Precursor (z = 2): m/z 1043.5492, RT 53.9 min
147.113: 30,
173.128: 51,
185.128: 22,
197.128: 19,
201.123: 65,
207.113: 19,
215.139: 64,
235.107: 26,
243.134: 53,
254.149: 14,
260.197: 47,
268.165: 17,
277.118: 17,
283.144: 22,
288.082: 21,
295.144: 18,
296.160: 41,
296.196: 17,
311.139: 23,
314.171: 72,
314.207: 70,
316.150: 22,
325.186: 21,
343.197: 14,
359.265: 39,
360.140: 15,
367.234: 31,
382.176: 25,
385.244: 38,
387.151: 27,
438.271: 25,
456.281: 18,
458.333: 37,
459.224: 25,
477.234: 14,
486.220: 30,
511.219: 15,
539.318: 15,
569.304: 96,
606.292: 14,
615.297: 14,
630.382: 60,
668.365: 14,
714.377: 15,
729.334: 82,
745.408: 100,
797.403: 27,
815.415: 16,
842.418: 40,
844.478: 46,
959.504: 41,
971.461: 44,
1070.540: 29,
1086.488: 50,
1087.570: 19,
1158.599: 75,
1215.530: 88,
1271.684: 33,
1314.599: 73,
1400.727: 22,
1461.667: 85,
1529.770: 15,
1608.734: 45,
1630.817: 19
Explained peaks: y1 = 147.113, y2 = 260.197, y3 = 359.265, y4 = 458.333, y6 = 630.382, y7 = 745.408, y8 = 844.478, y9 = 959.504, y10 = 1087.570, y11 = 1158.599, y12 = 1271.684, y13 = 1400.727, y14 = 1529.770, y15 = 1630.817, b2 = 201.123, b3 = 314.207, b4 = 385.244, b5 = 456.281, b8 = 815.415, y10-17 = 1070.540, y16-18(2+) = 842.418, b3-18 = 296.196, b4-18 = 367.234, b5-18 = 438.271, b6-18 = 539.318, b7-18 = 668.365, b8-18 = 797.403, a2 = 173.128, internal-LA = 185.128, internal-EL-28 = 215.139, internal-EL = 243.134, internal-N[+0.9840]GD = 288.082, internal-ELA-18 = 296.160, internal-ELA = 314.171, internal-TEE = 360.140, internal-DVN[+0.9840]G = 387.151
Candidates:
* SILAATEELAQDVN[+0.9840]GDVVIK, high
Modified residues: deamidation on N14
Theoretical neutral mass: 2085.0841 Da
Share of listed intensity explained: 59%
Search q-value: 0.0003
Protein: Argininosuccinate synthase (argG, B6EMN8)
Position in protein: 329-348
Order not shown by the fragments: S1-I2, G15-D16

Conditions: Organism of origin: Aliivibrio salmonicida LFI1238. Sample conditions: strain: LFI1238; medium: minimal medium with 1% beta-chitin as sole carbon source; time: mid-exponential phase. Digest: trypsin. For these measurements the instrument was Q Exactive and fragmentation was done by HCD.